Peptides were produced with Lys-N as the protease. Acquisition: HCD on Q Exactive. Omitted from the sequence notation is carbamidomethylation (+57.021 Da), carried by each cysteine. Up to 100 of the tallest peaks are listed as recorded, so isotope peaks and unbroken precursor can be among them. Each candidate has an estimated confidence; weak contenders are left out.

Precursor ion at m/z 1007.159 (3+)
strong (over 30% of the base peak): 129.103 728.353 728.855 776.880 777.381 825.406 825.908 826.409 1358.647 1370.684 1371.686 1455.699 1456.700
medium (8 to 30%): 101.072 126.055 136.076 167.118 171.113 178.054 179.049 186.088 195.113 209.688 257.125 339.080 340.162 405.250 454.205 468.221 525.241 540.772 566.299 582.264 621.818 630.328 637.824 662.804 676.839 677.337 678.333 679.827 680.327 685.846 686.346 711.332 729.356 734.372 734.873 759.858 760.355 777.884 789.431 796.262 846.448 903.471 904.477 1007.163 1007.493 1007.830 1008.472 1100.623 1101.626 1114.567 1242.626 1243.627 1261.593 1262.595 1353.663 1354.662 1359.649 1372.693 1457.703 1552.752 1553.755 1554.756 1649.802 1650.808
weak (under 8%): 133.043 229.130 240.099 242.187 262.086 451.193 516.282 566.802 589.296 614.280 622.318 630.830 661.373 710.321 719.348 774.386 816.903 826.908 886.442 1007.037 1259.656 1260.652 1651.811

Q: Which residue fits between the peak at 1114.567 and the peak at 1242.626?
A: With a residue mass of 128.059, glutamine (Q) matches the gap of 128.059.

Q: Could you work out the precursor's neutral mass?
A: 3018.455 Da = 3 × (m/z − 1.00728).

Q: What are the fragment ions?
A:
mz,ion
1261.593,y12
1358.647,y13 +P
679.827,y13++
1455.699,y14 +P
728.353,y14++
1552.752,y15 +P
776.880,y15++
1649.802,y16 +P
825.406,y16++
242.187,b2 +KL
405.250,b3 +Y
661.373,b5 +QQ
789.431,b6 +Q
846.448,b7 +G
903.471,b8 +G
1114.567,b11 +PGG
1242.626,b12 +Q
621.818,b12++
1370.684,b13 +Q
685.846,b13++
734.372,b14++ +P
719.348,y14-H2O++
516.282,b4-NH3
886.442,b8-NH3
1353.663,b13-NH3
676.839,b13-H2O++
677.337,b13-NH3++
774.386,b15-NH3++
1007.163,precursor+++
167.118,int(PP-CO)
186.088,int(QG)
195.113,int(PP)
229.130,int(QQ-CO)
257.125,int(QQ)
340.162,int(QGGP)
468.221,int(PGGQQ)
566.299,int(PPGGEK)
101.072,Imm-Q
136.076,Imm-Y
622.318,b12++ 13C
680.327,y13++ 13C
686.346,b13++ 13C
728.855,y14++ 13C
729.356,y14++ 13C2
734.873,b14++ 13C
777.381,y15++ 13C
777.884,y15++ 13C2
825.908,y16++ 13C
826.409,y16++ 13C2
826.908,y16++ 13C3
904.477,b8 13C
1007.493,precursor+++ 13C
1007.830,precursor+++ 13C2
1243.627,b12 13C
1262.595,y12 13C
1354.662,b13-NH3 13C
1359.649,y13 13C
1371.686,b13 13C
1372.693,b13 13C2
1456.700,y14 13C
1457.703,y14 13C2
1553.755,y15 13C
1554.756,y15 13C2
1650.808,y16 13C
1651.811,y16 13C2

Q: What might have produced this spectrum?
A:
#1 KLYQQQGGPGGQQPPPPPGGEKDSSKDEL - 90%

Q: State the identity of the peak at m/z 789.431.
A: m/z 789.431 is due to b6, that is, the first 6 residues (KLYQQQ), charge 1+.